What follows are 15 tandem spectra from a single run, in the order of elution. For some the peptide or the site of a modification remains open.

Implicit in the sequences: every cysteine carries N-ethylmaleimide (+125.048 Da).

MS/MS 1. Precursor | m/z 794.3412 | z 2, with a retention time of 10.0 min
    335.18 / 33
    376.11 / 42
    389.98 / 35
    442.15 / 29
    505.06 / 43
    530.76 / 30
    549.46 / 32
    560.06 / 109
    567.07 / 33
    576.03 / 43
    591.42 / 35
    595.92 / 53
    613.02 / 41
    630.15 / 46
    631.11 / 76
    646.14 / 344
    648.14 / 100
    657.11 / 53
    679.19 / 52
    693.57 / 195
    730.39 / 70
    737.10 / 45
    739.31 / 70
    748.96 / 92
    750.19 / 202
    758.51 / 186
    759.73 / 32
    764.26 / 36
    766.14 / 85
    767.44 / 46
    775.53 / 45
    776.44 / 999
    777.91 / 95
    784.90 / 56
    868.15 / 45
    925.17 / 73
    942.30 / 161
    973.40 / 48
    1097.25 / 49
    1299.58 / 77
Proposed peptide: NSSN[Deamidated]STQEYAETAGK [moderate]; alternatively N[Deamidated]SSNSTQEYAETAGK [very weak]; alternatively NSSNSTQ[Deamidated]EYAETAGK [very weak]
Same sequence; the site is what is uncertain.
What each peak is (first sequence): 693.57 = y13(2+); 1299.58 = y12; 739.31 = y7; 505.06 = y5; 549.46 = y10(2+)

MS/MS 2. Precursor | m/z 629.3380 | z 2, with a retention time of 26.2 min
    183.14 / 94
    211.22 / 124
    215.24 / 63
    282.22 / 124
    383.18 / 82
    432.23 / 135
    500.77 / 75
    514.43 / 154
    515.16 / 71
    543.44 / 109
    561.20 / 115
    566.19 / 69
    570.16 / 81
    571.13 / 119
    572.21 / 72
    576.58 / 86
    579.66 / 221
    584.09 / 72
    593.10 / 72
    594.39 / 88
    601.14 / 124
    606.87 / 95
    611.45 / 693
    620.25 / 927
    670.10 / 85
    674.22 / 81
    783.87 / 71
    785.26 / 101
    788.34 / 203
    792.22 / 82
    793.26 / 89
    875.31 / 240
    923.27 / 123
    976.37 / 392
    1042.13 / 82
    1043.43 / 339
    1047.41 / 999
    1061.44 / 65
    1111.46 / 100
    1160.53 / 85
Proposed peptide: PLATSNIEEGVK [very strong]
Modified residues: none
Share of listed intensity explained: 56%
Backbone bonds with an ion: 9 of 11
What each peak is: 1047.41 = y10; 620.25 = prec-H2O(2+); 976.37 = y9; 875.31 = y8; 788.34 = y7; 432.23 = y4; 282.22 = b3; 211.22 = b2; 561.20 = y5; 1111.46 = b11; 183.14 = a2; 1160.53 = y11; 383.18 = b4; 674.22 = y6; 584.09 = b6; 515.16 = y10-H2O(2+); 566.19 = b6-H2O

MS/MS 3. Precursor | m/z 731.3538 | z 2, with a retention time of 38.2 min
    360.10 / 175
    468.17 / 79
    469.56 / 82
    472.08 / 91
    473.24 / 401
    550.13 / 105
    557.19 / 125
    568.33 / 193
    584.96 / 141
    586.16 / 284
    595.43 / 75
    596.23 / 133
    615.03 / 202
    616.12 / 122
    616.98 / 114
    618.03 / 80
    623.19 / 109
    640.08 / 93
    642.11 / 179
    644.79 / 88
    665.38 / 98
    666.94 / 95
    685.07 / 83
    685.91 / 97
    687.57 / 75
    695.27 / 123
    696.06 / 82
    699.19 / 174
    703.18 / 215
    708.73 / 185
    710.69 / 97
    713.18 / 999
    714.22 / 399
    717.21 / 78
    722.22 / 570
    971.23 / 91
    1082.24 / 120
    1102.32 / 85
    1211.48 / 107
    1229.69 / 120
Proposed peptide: MTN[Deamidated]GDNEIIIANR [strong]; alternatively MTNGDN[Deamidated]EIIIANR [very weak]
Same sequence; the site is what is uncertain.
Modified residues: deamidation on N3
Share of listed intensity explained: 33%
Backbone bonds with an ion: 5 of 12
What each peak is (first sequence): 722.22 = prec-H2O(2+); 473.24 = y4; 586.16 = y5; 568.33 = y5-H2O; 360.10 = y3; 699.19 = y6; 1229.69 = y11; 1211.48 = y11-H2O; 971.23 = b9-H2O; 1102.32 = b10

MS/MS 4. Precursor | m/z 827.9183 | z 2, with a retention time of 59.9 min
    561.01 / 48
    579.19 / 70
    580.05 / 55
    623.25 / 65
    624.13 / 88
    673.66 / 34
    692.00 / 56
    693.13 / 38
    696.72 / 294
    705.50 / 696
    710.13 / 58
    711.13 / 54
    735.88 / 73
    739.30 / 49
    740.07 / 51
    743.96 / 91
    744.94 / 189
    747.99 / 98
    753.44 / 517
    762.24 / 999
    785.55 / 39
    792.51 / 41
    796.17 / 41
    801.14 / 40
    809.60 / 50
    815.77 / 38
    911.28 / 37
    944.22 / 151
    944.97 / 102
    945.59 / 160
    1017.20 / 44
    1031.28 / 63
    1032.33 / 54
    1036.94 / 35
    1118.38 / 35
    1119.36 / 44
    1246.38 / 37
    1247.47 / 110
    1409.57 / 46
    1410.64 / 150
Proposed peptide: RVMNNESISSQYII selected as M+1 [strong]
Modified residues: none
Share of listed intensity explained: 47%
Backbone bonds with an ion: 7 of 13
What each peak is: 762.24 = b13(2+); 705.50 = b12(2+); 944.22 = b8; 743.96 = b6; 624.13 = b11(2+); 623.25 = y5; 1031.28 = b9; 710.13 = y6; 1409.57 = b12; 1246.38 = b11; 1118.38 = b10

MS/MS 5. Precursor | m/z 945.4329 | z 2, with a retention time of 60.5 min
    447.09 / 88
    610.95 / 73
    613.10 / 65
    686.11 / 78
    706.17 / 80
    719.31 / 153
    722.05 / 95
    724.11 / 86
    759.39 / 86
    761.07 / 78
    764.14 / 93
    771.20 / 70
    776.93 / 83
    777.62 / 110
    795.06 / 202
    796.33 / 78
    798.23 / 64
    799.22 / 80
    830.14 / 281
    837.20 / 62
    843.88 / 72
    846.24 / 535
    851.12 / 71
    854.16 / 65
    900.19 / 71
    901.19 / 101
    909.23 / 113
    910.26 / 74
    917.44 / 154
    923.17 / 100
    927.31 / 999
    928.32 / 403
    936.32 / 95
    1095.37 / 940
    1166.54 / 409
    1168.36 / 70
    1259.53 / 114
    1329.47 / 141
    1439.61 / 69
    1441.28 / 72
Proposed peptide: IASDSSYAPFEFQN[Deamidated]GQK [moderate]; alternatively IASDSSYAPFEFQNGQ[Deamidated]K [very weak]
Same sequence; the site is what is uncertain.
What each peak is (first sequence): 1095.37 = y9; 1166.54 = y10; 795.06 = b8; 1329.47 = y11; 936.32 = prec-H2O(2+); 722.05 = y6; 447.09 = y4; 724.11 = b7; 706.17 = b7-H2O; 851.12 = y7; 1168.36 = b11

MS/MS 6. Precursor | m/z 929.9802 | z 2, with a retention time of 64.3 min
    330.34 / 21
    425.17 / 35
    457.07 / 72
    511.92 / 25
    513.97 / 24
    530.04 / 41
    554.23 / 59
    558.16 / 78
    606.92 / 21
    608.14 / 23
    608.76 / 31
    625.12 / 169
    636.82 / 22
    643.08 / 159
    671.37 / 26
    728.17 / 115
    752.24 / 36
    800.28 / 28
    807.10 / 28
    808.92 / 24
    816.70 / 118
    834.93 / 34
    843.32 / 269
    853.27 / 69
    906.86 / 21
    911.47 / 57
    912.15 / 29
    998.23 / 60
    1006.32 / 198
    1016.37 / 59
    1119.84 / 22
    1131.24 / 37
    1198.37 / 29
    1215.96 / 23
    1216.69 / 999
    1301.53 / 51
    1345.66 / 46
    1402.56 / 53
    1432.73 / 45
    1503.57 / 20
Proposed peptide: LIEASEPIYN[Deamidated]GITGPQR [very strong]
Modified residues: deamidation on N10
Share of listed intensity explained: 78%
Backbone bonds with an ion: 10 of 16
What each peak is: 1216.69 = y11; 843.32 = y8; 1006.32 = y9; 625.12 = b6-H2O; 643.08 = b6; 816.70 = y15(2+); 728.17 = y7; 558.16 = y5; 457.07 = y4; 853.27 = b8; 1016.37 = b9; 1402.56 = b13; 1301.53 = b12; 1345.66 = y12; 752.24 = y14(2+); 608.76 = y11(2+); 671.37 = y6; 1503.57 = y14

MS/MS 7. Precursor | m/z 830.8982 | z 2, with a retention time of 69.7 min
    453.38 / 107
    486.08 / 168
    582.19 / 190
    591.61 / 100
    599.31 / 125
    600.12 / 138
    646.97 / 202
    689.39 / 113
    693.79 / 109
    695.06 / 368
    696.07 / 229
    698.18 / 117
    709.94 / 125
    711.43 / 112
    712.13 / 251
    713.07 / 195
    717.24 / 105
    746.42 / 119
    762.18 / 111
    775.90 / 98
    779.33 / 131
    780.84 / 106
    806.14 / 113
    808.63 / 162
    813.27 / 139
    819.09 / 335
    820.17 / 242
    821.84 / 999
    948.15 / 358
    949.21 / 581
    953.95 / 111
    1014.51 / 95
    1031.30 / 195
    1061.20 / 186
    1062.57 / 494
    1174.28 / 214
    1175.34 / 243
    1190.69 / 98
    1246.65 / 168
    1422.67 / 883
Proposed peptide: DGNQALIEPMSLDEK selected as M+1 [moderate]
What each peak is: 695.06 = b7-NH3; 948.15 = y8; 819.09 = y7; 712.13 = b7; 1174.28 = y10; 582.19 = b6-NH3; 1061.20 = y9; 486.08 = b5 or y4-H2O

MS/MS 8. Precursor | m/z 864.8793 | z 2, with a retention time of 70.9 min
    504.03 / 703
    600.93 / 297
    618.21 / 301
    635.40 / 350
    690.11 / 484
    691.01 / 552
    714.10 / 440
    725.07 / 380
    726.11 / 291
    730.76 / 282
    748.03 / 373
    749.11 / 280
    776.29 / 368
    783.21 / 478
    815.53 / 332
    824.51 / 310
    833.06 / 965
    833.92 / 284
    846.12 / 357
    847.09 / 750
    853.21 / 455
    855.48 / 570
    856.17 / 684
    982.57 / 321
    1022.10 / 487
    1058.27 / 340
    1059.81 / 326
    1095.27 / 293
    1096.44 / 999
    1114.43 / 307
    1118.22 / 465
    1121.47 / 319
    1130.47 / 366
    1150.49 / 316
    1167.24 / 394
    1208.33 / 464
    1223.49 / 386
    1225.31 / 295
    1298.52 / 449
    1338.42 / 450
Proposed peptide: WDEMANQ[Deamidated]YWIESR [very weak]; alternatively WDEMAN[Deamidated]QYWIESR [very weak]
What each peak is (first sequence): 1096.44 = y8; 504.03 = y4; 855.48 = prec-H2O(2+); 690.11 = y5; 853.21 = y6; 1338.42 = b10; 1298.52 = y10; 714.10 = y11(2+); 1167.24 = y9; 982.57 = y7; 1225.31 = b9

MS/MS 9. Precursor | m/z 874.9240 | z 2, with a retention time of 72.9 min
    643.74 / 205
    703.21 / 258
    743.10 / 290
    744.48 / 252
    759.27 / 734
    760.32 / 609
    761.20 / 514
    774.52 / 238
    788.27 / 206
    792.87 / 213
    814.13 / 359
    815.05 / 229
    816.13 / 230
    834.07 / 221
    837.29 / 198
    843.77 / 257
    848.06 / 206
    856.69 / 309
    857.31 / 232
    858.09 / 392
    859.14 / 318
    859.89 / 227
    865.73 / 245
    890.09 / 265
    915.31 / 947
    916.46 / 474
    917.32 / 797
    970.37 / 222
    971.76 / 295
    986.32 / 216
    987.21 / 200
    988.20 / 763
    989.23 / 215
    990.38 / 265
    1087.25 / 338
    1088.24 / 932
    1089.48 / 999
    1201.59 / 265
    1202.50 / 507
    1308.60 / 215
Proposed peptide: AEGTGMITAGVSYTFGGK selected as M+2 [strong]
Modified residues: none
Share of listed intensity explained: 35%
Backbone bonds with an ion: 5 of 17
What each peak is: 915.31 = y9; 988.20 = b11; 759.27 = y7; 916.46 = y9 iso1; 858.09 = y8; 814.13 = b9-H2O; 1087.25 = y11; 743.10 = b8-H2O; 815.05 = b9-H2O iso1; 970.37 = b11-H2O; 986.32 = y10; 989.23 = b11 iso1

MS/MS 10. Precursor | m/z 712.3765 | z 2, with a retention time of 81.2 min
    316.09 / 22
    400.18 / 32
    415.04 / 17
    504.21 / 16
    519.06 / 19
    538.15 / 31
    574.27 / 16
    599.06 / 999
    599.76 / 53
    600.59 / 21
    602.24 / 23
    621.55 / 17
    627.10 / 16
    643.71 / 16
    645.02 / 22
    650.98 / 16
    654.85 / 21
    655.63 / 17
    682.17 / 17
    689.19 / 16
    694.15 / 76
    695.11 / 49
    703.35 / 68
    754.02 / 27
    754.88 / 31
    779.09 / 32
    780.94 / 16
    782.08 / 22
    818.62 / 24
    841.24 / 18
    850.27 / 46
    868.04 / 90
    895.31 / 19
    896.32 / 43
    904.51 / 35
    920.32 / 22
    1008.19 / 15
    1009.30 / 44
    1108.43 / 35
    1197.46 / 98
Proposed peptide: LLPSYAGAFELDK [very strong]
Modified residues: none
Share of listed intensity explained: 56%
Backbone bonds with an ion: 3 of 12
Cleavage: one end was not made by the enzyme
What each peak is: 599.06 = y11(2+); 1197.46 = y11; 703.35 = prec-H2O(2+); 850.27 = y8; 920.32 = b9

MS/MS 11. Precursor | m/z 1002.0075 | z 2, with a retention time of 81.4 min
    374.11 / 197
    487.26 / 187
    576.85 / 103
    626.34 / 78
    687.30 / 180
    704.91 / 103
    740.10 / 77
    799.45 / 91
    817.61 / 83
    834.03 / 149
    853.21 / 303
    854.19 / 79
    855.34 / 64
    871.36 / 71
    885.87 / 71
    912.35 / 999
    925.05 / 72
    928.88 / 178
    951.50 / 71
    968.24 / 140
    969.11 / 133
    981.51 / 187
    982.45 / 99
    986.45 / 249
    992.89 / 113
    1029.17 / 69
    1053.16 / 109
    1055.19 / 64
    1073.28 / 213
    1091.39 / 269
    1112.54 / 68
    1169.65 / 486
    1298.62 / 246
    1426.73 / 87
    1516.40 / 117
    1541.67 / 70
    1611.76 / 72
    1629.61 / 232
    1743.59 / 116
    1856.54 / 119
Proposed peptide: MTTQDQEGISPQSLINIK [very strong]
Modified residues: none
Share of listed intensity explained: 72%
Backbone bonds with an ion: 12 of 17
What each peak is: 912.35 = y8; 1169.65 = y11; 1091.39 = b10; 986.45 = b9-H2O; 1298.62 = y12; 1629.61 = b15; 1073.28 = b10-H2O; 374.11 = y3; 487.26 = y4; 981.51 = y9-H2O; 687.30 = y6; 834.03 = b7; 1856.54 = b17; 1516.40 = b14; 1743.59 = b16; 992.89 = prec-H2O(2+); 704.91 = b6 or y13-H2O(2+); 982.45 = y9-H2O iso1; 1426.73 = y13; 1611.76 = b15-H2O; 885.87 = y16(2+); 1541.67 = y14; 1112.54 = y10

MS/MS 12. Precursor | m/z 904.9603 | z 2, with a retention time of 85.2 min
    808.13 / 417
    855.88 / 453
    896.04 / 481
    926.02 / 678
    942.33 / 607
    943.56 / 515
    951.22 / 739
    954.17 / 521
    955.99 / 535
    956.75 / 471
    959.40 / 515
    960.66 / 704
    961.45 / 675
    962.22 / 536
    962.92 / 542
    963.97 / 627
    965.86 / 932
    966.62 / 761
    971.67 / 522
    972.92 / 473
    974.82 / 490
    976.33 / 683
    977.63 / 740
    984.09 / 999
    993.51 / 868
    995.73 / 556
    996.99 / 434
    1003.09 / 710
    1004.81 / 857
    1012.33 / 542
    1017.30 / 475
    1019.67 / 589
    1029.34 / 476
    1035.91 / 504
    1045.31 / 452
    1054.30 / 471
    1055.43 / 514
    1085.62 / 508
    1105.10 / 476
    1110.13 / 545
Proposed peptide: NQGLELVATEAFTAESK selected as M+1 [very weak]; alternatively AGSVHSKVSSYHGSLHR [very weak]
Another sequence also explains some of the peaks.
What each peak is (first sequence): -

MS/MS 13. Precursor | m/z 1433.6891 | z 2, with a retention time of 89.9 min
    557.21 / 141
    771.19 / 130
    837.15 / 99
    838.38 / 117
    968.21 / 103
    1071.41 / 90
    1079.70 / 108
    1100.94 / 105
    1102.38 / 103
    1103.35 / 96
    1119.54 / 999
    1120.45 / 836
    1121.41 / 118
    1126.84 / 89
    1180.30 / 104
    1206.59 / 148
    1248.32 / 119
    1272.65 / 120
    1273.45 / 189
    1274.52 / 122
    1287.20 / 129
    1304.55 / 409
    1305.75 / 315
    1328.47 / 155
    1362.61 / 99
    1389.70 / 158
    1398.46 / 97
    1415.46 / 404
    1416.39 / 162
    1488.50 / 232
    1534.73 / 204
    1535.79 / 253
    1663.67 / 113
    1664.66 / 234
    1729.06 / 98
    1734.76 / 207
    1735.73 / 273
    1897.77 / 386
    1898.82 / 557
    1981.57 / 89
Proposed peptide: GYTDEAAFIYAETEGQPHNTITPIAR selected as M+1 [strong]
Modified residues: none
Share of listed intensity explained: 54%
Backbone bonds with an ion: 9 of 25
What each peak is: 1119.54 = y10; 1120.45 = y10 iso1; 1898.82 = y17 iso1; 1304.55 = y12; 1897.77 = y17; 1735.73 = y16 iso1; 1734.76 = y16; 1534.73 = y14; 557.21 = y5; 1272.65 = y23(2+); 1663.67 = y15; 1079.70 = y19(2+); 968.21 = b9; 837.15 = b8-H2O

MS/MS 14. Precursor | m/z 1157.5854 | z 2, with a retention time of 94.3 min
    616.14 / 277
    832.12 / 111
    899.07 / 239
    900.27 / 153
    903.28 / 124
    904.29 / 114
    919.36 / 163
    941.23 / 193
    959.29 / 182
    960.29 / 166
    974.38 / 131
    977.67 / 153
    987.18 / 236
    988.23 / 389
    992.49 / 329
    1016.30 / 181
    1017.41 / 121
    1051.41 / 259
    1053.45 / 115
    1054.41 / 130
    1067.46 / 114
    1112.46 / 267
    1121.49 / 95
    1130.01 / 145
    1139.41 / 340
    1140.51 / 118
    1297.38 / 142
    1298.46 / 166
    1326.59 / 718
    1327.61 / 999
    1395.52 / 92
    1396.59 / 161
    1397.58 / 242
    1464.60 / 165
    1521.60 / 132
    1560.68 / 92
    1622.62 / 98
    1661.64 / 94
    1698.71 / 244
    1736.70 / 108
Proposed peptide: VIFFAGGTGHPYFSTDTGAVLR selected as M+1 [strong]
Modified residues: none
Share of listed intensity explained: 23%
Backbone bonds with an ion: 4 of 21
What each peak is: 1326.59 = y12; 616.14 = y6; 987.18 = b10; 959.29 = a10; 919.36 = y9; 977.67 = y19(2+); 832.12 = y8 or b9-H2O; 1661.64 = y16-NH3

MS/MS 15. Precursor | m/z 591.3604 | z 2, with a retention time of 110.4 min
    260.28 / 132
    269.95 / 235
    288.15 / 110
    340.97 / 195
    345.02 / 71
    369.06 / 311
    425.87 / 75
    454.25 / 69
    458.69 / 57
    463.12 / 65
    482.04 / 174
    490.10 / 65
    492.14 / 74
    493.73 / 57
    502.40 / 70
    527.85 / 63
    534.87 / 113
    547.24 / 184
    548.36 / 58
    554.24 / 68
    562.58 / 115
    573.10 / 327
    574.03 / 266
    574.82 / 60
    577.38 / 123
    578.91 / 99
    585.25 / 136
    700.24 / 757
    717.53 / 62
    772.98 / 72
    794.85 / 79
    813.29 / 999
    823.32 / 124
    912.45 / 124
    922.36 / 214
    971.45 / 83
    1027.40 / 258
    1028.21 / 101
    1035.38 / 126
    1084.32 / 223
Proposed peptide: PGDVLDLLVIK [very strong]
Modified residues: none
Share of listed intensity explained: 62%
Backbone bonds with an ion: 9 of 10
What each peak is: 813.29 = y7; 700.24 = y6; 369.06 = b4; 1027.40 = y9; 269.95 = b3; 1084.32 = y10; 922.36 = b9; 340.97 = a4 or y3-H2O; 482.04 = b5; 585.25 = y5; 260.28 = y2; 1035.38 = b10; 912.45 = y8; 823.32 = b8; 1028.21 = y9 iso1

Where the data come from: Proteolysis: trypsin. Instrument and fragmentation method: Orbitrap Fusion Lumos, CID. MS2 resolution: low (0.5 m/z tolerance).